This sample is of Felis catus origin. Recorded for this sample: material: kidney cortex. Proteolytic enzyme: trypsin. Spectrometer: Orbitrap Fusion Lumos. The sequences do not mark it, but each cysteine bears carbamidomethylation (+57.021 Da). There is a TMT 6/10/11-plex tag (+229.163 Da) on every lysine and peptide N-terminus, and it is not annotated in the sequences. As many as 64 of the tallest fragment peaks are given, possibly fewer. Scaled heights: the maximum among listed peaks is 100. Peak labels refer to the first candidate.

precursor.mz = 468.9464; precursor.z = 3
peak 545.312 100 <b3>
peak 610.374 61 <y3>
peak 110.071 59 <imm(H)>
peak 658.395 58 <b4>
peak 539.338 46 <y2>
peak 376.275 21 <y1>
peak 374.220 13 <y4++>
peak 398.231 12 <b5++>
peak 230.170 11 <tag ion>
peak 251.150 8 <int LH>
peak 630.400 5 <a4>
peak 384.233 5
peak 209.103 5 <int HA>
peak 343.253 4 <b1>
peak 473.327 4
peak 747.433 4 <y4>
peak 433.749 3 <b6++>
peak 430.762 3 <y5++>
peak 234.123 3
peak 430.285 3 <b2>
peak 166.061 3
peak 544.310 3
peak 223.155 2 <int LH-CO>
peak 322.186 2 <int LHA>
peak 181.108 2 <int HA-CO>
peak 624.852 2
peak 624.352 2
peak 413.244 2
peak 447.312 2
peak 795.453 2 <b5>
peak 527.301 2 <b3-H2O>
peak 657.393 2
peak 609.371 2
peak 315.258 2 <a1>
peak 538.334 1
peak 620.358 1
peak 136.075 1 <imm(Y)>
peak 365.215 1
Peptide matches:
* LSDLHAYK (prob. 0.99)
Monoisotopic mass: 1403.8178 Da
Error: -0.3 ppm
Neutral mass: 1403.817 Da